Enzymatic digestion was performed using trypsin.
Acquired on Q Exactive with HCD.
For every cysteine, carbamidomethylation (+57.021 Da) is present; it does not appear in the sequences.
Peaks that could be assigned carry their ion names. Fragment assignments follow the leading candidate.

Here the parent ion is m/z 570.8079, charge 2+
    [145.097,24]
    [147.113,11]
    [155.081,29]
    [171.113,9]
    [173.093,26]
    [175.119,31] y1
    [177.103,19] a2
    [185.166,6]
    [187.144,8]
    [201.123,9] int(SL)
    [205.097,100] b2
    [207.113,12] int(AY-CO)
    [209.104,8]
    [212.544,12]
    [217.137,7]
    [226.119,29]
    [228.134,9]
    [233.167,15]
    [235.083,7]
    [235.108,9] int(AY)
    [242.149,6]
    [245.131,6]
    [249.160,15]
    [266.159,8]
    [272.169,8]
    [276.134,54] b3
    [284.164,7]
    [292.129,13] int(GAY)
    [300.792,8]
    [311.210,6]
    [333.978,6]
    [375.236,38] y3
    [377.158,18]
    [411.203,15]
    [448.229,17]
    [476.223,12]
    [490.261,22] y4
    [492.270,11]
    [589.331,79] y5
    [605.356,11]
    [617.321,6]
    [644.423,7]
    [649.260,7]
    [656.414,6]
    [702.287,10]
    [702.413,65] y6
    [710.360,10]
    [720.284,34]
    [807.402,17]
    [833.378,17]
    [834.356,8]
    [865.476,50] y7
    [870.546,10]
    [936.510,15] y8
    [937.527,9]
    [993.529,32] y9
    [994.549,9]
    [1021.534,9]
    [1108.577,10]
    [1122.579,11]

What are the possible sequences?
FGAYIVDSLR [99%]